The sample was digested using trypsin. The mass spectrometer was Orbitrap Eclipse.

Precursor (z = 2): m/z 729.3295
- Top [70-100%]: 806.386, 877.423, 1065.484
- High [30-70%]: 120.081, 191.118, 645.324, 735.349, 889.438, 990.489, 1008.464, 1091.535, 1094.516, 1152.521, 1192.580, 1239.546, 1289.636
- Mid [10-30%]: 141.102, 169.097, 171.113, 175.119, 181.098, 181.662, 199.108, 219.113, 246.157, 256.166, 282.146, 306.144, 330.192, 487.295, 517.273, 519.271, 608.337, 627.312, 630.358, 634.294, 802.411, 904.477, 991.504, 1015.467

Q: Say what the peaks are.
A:
y1 +R	175.119
y4 +C[Carbamidomethyl]AL	519.271
y5 +D	634.294
y6 +T	735.349
y7 +A	806.386
y8 +A	877.423
y9 +M	1008.464
y10 +G	1065.484
y11 +S	1152.521
y12 +S	1239.546
b2 +AF	219.113
b3 +S	306.144
a2	191.118
imm(F)	120.081

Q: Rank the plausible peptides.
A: AFSSGMAATDC[Carbamidomethyl]ALR [0.99]

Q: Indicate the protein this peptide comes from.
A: Cystathionine gamma-synthase (metB, P9WGB7), residues 82 to 95.

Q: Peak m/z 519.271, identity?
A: m/z 519.271 = y4; the last 4 residues (CALR), charge 1+.